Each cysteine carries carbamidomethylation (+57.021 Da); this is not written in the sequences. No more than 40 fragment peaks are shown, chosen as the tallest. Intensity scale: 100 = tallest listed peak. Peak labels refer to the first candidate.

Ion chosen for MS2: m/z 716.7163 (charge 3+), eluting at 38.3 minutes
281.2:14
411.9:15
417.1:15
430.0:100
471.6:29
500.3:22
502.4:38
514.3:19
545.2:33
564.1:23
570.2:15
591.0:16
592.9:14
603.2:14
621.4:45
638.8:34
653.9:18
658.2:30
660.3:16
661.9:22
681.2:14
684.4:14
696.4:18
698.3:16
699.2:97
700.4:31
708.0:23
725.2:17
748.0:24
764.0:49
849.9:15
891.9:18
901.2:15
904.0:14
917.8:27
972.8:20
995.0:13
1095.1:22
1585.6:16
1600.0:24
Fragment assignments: y6 = 564.1, y7 = 621.4, b13^2 = 658.2, b18^2 = 901.2, b20^2 = 972.8, y7-H2O = 603.2, y11-H2O^2 = 500.3, b18-H2O^2 = 891.9, y5-H2O or y9^2 = 417.1
Call: GVSFDLKPGETLAIVGESGSGK
Confidence: 0.90
PTMs: none
Formula: C94H154N24O33
Calculated mass: 2147.1110 Da
Error: +7.5 ppm
Explained intensity: 20%
Bond coverage: 5 of 21
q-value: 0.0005
Precursor neutral mass: 2147.127 Da
Stretches of unproven order: G1-A13, I14-V15, E17-S18, G19-S20, G21-K22

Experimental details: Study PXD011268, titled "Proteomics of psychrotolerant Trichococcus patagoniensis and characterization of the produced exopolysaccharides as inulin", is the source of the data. The sample material stems from Trichococcus patagoniensis. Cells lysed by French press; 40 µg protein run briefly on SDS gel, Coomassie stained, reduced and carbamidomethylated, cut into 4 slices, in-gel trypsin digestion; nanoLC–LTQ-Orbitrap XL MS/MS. Recorded for this sample: strain: DSM 18806T; material: cells; treatment: growth at 0 °C; extract: French press lysate, in-gel tryptic digest; fraction: gel slice c. The protease used was trypsin. The technique used to fragment the peptides was CID. MS2 resolution: low (0.5 m/z tolerance).